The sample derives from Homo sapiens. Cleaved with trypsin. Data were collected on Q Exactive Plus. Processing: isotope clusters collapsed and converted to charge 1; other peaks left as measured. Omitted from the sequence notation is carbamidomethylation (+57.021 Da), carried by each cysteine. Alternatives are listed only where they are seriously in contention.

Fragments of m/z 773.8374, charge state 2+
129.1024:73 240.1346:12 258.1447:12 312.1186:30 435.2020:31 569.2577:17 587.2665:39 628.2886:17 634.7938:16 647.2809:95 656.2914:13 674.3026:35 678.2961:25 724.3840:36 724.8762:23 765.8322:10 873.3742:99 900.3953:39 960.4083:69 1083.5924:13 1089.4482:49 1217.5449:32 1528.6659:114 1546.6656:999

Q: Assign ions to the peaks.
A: 129.1024 (y(1)-H2O) | 258.1447 (y(2)-NH3) | 312.1186 (b(3)-H2O) | 435.2020 (y(3)) | 569.2577 (b(5)-H2O) | 587.2665 (b(5)) | 647.2809 (y(5)) | 656.2914 (b(6)-H2O) | 674.3026 (b(6)) | 873.3742 (y(7)) | 900.3953 (b(8)) | 960.4083 (y(8)) | 1089.4482 (y(9)) | 1217.5449 (y(10)) | 1546.6656 (parent)

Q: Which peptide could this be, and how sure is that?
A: [Acetyl]-GTEKESPEPDCQK
Confidence in the match: 99%
Other contenders: n/a

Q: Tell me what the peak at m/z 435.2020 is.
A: m/z 435.2020: y(3), the last 3 residues (CQK), charge 1+.

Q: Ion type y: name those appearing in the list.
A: y3, y5, y7, y8, y9 and y10.